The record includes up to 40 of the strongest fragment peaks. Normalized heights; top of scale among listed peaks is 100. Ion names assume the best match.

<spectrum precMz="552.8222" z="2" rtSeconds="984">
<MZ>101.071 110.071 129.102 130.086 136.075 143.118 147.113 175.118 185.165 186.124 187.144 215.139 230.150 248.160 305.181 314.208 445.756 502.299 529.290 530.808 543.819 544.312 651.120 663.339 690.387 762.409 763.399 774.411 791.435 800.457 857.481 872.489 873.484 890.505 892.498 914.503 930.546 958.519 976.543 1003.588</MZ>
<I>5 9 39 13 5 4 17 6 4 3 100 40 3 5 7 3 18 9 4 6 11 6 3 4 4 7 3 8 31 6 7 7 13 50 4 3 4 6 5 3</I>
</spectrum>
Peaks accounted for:
* 101.071 = Imm-Q
* 129.102 = y1-H2O
* 130.086 = y1-NH3
* 147.113 = y1
* 187.144 = a2
* 215.139 = b2
* 230.150 = y2-H2O
* 248.160 = y2
* 305.181 = y3
* 314.208 = b3
* 445.756 = y8^2
* 502.299 = y9^2
* 543.819 = p-H2O^2
* 544.312 = p-NH3^2
* 690.387 = y6
* 774.411 = y7-NH3
* 791.435 = y7
* 800.457 = b7
* 857.481 = b8
* 872.489 = y8-H2O
* 873.484 = y8-NH3
* 890.505 = y8
* 1003.588 = y9
ID: TLVTRTQGTK
Match probability: 0.99
Precursor error: -0.0 ppm; Bonds covered: 7 of 9; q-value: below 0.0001; Protein match: Small ribosomal subunit protein eS1 (RPS3A, P61247); Organism: Homo sapiens; Precursor neutral mass: 1103.630 Da

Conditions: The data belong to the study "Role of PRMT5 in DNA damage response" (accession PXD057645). Sampled organism(s): Homo sapiens. Digestion was done with trypsin. The instrument in this experiment was Orbitrap Exploris 240; ions were fragmented by HCD.